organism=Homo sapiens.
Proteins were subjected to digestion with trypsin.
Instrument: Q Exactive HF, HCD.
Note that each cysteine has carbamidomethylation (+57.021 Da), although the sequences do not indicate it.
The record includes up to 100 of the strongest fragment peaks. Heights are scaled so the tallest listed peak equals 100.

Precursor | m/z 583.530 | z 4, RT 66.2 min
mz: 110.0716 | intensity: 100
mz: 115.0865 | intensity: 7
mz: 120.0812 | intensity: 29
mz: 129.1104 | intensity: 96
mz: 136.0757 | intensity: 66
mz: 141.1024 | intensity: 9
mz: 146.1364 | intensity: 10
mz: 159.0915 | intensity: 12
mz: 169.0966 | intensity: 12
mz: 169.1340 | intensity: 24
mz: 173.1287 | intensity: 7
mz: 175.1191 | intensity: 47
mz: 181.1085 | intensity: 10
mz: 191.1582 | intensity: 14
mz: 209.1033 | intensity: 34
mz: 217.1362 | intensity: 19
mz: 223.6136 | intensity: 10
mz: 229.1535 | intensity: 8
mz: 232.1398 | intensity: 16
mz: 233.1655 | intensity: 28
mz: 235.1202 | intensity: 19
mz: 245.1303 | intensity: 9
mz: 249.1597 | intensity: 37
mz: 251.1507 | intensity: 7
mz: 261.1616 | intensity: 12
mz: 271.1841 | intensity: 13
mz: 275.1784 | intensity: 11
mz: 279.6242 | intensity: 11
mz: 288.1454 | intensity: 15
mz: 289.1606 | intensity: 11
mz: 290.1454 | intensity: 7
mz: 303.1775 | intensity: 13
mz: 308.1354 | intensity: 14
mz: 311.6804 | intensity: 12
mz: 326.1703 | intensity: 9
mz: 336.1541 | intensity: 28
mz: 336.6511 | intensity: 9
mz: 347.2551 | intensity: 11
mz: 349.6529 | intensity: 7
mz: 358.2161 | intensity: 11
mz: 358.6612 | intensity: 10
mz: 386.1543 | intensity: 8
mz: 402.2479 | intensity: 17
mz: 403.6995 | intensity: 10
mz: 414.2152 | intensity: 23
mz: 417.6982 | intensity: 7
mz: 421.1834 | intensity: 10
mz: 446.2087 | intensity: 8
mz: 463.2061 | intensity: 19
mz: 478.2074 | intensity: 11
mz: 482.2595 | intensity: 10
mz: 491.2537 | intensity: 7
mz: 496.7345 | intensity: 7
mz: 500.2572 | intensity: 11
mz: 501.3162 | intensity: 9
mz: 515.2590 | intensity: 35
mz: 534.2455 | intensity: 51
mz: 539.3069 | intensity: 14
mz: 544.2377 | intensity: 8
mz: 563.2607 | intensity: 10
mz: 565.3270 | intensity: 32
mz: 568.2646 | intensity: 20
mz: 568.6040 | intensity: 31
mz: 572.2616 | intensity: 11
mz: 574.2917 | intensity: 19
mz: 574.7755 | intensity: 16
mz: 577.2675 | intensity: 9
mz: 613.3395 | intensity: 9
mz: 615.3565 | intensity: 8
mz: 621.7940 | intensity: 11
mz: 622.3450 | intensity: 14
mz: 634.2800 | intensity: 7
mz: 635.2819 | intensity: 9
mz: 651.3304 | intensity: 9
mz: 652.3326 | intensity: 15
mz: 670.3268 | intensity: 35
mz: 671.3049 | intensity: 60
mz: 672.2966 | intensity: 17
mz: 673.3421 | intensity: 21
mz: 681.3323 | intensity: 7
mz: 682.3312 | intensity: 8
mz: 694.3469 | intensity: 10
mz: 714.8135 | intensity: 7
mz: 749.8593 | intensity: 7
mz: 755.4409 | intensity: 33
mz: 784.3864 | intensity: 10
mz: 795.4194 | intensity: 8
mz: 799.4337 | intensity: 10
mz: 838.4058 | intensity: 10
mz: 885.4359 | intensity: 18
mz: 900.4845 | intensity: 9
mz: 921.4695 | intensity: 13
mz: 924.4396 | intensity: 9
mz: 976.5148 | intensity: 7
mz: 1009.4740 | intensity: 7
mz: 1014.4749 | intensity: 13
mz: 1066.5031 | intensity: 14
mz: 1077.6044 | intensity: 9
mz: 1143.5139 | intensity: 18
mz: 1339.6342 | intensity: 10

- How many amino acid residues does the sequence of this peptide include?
  Residue count: 20.

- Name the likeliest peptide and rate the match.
    YLHAPDHGTPVEETLHACQR (99%)

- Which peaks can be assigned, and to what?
  110.0716 is H immonium, 136.0757 is Y immonium, 671.3049 is y5, 534.2455 is y4, 175.1191 is y1, 249.1597 is a2, 670.3268 is y11 2+, 336.1541 is y5 2+, 414.2152 is b3, 463.2061 is y3, 1143.5139 is y9, 885.4359 is y7, 1014.4749 is y8, 303.1775 is y2, 572.2616 is y9 2+, 621.7940 is y10 2+, 784.3864 is y6, 421.1834 is internal-HAPD, 563.2607 is y9-H2O 2+, 1339.6342 is y11, 326.1703 is internal-PVE, 446.2087 is b8 2+, 496.7345 is b9 2+, 417.6982 is b7 2+

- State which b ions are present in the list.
  b3, b7, b8 and b9.